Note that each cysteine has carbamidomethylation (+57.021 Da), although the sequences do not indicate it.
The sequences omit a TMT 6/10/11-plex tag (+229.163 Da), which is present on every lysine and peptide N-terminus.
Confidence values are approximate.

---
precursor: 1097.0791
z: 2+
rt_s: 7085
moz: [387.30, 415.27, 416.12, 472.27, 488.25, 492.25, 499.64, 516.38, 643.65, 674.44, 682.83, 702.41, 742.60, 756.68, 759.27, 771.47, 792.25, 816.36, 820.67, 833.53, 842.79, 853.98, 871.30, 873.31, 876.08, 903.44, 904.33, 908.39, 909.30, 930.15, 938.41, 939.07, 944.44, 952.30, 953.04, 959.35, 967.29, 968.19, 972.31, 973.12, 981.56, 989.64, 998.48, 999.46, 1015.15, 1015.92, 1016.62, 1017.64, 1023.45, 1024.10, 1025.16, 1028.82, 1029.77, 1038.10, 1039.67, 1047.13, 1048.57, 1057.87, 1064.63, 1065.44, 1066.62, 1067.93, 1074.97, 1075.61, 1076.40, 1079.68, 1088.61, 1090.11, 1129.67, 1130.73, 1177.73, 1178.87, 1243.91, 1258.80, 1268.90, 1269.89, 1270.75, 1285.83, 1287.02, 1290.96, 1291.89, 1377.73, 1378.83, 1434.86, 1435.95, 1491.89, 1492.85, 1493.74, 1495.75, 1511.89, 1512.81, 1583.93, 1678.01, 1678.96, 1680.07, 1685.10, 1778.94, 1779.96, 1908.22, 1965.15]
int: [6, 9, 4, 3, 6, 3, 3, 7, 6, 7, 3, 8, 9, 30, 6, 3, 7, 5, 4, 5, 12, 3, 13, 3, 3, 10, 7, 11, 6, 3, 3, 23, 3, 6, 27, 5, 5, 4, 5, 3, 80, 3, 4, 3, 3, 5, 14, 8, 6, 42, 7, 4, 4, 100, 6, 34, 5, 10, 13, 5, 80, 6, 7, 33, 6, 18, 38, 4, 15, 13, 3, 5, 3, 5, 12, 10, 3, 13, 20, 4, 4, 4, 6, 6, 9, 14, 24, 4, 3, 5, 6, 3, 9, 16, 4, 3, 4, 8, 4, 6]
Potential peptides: {"GQTWGGSLIRPEATGYGLT": "99%"}
Calculated monoisotopic mass: 2192.1429 Da
Error: +0.4 ppm
Intensity explained: 26%
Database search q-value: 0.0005
Neutral mass: 2192.144 Da
Labelled peaks: b12++ = 756.68; b9 = 1129.67; y15 = 1491.89; b8 = 1016.62; b10 = 1285.83; b15++ = 871.30; b9 13C = 1130.73; y10 = 1064.63; b14++ = 842.79; b10-NH3 = 1268.90; y9 = 908.39; b10-NH3 13C = 1269.89; b7 = 903.44; y16 = 1678.01; b2 = 415.27; b4 = 702.41; b8 13C = 1017.64; b3 = 516.38; a4 = 674.44; b7 13C = 904.33; y14 = 1434.86; y9 13C = 909.30; a2 = 387.30; y10 13C = 1065.44; b6 = 816.36; b12 = 1511.89; y17 = 1778.94; y13 = 1377.73; y11 = 1177.73; y5-H2O = 492.25

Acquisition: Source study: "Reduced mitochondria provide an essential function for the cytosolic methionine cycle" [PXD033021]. Biological source: Paratrimastix pyriformis. Recorded for this sample: material: cells; tmt channels: differential centrifugation subcellular fractions (LOPIT). Protein cleavage by trypsin. Recorded with CID fragmentation (instrument: Orbitrap Fusion). Expect fragment mass errors of up to 0.5 m/z.